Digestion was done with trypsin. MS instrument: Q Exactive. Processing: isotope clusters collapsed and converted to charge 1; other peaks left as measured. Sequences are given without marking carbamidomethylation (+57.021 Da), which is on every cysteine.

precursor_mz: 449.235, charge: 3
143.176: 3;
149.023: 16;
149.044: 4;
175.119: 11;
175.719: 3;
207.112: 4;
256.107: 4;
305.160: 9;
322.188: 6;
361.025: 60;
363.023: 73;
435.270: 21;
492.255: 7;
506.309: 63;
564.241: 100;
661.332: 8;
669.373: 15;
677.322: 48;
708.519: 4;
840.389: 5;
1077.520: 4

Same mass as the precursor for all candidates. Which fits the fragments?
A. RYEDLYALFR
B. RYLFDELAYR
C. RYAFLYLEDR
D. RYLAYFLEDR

Answer: A (RYEDLYALFR). How many b and y ions match? 8 for A, 1 for B, 1 for C and 1 for D.

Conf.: almost certain, 99%
Fragment ions:
ion	m/z
y1	175.119
y2-17	305.160
y2	322.188
y3	435.270
y4	506.309
b4	564.241
y5	669.373
b5	677.322
b6	840.389